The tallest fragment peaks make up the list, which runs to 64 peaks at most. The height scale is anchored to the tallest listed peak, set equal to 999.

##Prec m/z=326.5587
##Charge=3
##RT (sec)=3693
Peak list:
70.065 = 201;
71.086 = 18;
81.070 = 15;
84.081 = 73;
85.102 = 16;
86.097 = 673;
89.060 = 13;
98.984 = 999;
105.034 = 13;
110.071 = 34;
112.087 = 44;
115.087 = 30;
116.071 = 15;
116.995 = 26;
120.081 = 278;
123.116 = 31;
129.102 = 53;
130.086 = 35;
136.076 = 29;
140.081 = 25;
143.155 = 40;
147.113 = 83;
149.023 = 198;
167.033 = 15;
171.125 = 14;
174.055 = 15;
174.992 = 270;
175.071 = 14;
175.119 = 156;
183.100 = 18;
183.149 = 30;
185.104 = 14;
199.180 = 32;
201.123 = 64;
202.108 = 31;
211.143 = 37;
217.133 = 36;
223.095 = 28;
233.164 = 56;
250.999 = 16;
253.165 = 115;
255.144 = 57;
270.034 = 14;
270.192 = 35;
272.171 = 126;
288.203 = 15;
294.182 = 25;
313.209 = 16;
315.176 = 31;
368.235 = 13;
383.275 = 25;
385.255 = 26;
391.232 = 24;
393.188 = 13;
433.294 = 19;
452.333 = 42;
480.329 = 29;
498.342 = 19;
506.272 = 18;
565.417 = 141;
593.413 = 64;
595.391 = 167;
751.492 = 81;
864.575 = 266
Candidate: LLRPLLPR - 99%
Modifications: none; Theoretical neutral mass: 976.6546 Da; Mass error: -0.3 ppm; Bonds covered: 7 of 7; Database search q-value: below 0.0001; From protein: Endoplasmic reticulum junction formation protein lunapark (A0A5K4FA33); Protein positions: 219-226; Species: Schistosoma mansoni
Ions assigned: 175.119 y1 +R, 272.171 y2 +P, 385.255 y3 +L, 498.342 y4 +L, 595.391 y5 +P, 751.492 y6 +R, 864.575 y7 +L, 383.275 b3 +LLR, 480.329 b4 +P, 593.413 b5 +L, 255.144 y2-NH3, 288.203 b5-H2O^2, 199.180 a2, 452.333 a4, 565.417 a5, 70.065 imm P, 86.097 imm L/I, 112.087 imm R-NH3

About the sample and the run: Sample from Schistosoma mansoni. Sample details: material: male posterior third (back end); time: adult, 45 days after mouse infection; sex: male. Proteins were subjected to digestion with trypsin.